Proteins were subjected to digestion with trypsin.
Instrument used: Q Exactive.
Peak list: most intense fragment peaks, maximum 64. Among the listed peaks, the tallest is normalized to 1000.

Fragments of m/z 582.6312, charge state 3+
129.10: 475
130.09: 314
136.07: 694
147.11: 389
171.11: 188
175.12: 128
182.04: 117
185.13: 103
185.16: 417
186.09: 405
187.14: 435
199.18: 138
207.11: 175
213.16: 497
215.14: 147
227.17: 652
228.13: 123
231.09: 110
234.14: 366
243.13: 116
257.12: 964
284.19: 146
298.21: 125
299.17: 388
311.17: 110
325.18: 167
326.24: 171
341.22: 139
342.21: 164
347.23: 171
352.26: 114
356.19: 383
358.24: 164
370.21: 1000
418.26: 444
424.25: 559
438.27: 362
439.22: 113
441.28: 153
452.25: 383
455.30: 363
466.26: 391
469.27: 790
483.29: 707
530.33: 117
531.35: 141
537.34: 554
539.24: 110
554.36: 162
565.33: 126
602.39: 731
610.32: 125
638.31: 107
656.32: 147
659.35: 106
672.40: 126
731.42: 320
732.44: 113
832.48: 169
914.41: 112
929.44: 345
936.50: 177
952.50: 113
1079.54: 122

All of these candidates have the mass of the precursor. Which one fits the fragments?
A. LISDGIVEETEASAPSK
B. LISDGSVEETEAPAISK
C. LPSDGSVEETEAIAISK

The answer is C. Ion types: b and y; matched: 3 for A, 5 for B and 10 for C.

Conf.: near certain
Interpreted peaks: 129.10 y1-18, 130.09 y1-17, 147.11 y1, 234.14 y2, 347.23 y3, 418.26 y4, 531.35 y5, 539.24 b6-18, 602.39 y6, 638.31 b7-18, 656.32 b7, 731.42 y7, 832.48 y8, 914.41 b9